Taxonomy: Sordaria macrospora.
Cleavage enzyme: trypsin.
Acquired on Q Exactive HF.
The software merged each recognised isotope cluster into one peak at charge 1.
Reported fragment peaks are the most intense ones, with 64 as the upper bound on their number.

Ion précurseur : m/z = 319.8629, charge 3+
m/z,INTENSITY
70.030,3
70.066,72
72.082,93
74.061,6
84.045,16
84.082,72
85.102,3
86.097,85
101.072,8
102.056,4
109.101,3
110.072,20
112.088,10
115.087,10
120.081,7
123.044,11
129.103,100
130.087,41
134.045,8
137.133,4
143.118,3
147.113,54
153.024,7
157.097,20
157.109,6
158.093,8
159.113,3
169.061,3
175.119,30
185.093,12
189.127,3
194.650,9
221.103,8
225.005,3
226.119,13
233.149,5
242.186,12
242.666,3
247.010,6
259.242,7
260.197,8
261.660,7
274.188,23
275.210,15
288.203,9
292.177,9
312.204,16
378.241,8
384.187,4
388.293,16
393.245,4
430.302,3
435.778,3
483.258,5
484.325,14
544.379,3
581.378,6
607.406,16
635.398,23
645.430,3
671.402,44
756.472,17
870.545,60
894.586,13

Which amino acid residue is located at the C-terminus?
K, that is, lysine.

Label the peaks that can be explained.
y1-H2O+: 129.103
imm V: 72.082
imm L/I: 86.097
imm K-NH3: 84.082
imm P: 70.066
y8+: 870.545
y1+: 147.113
y1-NH3+: 130.087
a2+: 157.097
y7-NH3+: 756.472
y3+: 388.293
imm Q-NH3: 84.045
y2+: 275.210
internal PQ: 226.119
internal IK: 242.186
b2+: 185.093
y3++: 194.650
imm Q: 101.072
y7-H2O++: 378.241
y1++: 74.061
internal PQTGV: 483.258
internal PQTG: 384.187
y6+: 645.430
y5+: 544.379
y8++: 435.778

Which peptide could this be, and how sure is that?
1) SPQTGVIKK 99%

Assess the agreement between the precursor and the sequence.
Compared with the calculated m/z (319.8624), the error amounts to +1.4 ppm.

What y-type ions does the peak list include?
y1, y2, y3, y5, y6 and y8.